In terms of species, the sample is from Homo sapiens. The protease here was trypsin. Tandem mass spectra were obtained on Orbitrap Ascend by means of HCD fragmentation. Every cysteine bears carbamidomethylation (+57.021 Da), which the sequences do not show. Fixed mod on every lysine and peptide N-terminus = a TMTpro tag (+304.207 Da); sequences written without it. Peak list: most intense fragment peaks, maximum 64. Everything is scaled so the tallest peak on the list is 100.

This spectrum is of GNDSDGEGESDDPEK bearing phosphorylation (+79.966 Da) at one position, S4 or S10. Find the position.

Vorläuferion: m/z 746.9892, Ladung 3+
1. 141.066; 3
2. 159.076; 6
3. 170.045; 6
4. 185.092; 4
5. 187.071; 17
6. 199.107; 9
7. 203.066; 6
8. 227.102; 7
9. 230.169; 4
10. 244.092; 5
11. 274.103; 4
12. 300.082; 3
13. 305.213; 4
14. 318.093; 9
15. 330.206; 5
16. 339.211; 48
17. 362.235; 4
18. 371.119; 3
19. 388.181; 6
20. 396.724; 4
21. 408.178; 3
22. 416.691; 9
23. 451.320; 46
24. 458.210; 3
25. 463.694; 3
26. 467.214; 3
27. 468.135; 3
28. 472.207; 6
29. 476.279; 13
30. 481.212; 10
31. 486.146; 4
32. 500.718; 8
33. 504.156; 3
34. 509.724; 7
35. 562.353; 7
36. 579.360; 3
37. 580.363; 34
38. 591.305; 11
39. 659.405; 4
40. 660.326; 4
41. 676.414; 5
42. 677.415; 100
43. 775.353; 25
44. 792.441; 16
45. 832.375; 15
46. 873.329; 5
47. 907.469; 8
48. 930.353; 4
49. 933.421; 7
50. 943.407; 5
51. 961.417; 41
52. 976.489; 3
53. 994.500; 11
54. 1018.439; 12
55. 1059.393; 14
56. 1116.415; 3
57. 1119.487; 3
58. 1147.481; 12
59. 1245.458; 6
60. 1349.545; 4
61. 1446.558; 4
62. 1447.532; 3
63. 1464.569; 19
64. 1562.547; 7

The evidence from y6 at 994.500, b7 at 1059.393 and b9 at 1245.458 fits S4 and not S10. The modification is assigned to S4: GNDS[Phospho]DGEGESDDPEK.

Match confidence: 99%
Annotated peaks: 451.32 [y1], 580.36 [y2], 677.42 [y3], 339.21 [y3++], 792.44 [y4], 396.72 [y4++], 907.47 [y5], 994.50 [y6], 362.24 [b1], 476.28 [b2], 591.31 [b3], 873.33 [b5], 930.35 [b6], 1059.39 [b7], 1116.42 [b8], 1245.46 [b9], 1562.55 [b12], 562.35 [y2-H2O], 659.41 [y3-H2O], 330.21 [y3-H2O++], 976.49 [y6-H2O], 660.33 [b4-H3PO4], 775.35 [b5-H3PO4], 832.38 [b6-H3PO4], 961.42 [b7-H3PO4], 1018.44 [b8-H3PO4], 1147.48 [b9-H3PO4], 1349.55 [b11-H3PO4], 1464.57 [b12-H3PO4], 159.08 [internal GE-CO], 187.07 [internal GE], 199.11 [internal PE-CO], 203.07 [internal SD], 227.10 [internal PE], 244.09 [internal GEG], 274.10 [internal GES], 300.08 [internal SDD-H2O], 318.09 [internal SDD], 305.21 [whole tag]